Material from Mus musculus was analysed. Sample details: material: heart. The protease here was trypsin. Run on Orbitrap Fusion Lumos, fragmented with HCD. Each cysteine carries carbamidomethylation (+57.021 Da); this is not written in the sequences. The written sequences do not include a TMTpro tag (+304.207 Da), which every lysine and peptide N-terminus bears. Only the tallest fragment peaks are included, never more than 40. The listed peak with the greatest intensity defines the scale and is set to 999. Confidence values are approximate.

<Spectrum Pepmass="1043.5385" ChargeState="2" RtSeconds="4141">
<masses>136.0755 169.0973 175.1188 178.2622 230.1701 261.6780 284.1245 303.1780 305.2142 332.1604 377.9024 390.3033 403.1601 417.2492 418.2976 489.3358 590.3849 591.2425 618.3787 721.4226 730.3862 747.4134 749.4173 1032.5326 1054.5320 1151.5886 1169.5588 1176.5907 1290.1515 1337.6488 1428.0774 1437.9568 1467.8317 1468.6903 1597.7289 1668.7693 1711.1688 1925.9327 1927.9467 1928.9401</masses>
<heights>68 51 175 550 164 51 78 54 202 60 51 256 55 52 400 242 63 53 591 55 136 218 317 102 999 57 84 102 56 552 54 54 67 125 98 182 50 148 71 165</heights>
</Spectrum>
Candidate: LAEMPADSGYPAYLGAR (very strong)
Error: +4.7 ppm
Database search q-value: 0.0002
Source protein: V-type proton ATPase catalytic subunit A (Atp6v1a, P50516)
Residues: 365-381
Measured neutral mass: 2085.062 Da
Residues whose order the peaks leave open: P5-A6, S8-G9, P11-L14, G15-A16
Interpreted peaks:
136.0755,imm(Y)
169.0973,internal PA
175.1188,y1
284.1245,internal PAD
303.1780,y3
305.2142,intact tag
332.1604,internal YPA
390.3033,a1
418.2976,b1
489.3358,b2
590.3849,a3
591.2425,internal PADSGY
618.3787,b3
721.4226,a4
730.3862,y7-NH3
747.4134,y7
749.4173,b4
1032.5326,b7
1054.5320,y10
1169.5588,y11
1176.5907,b9
1337.6488,y13
1468.6903,y14
1597.7289,y15
1668.7693,y16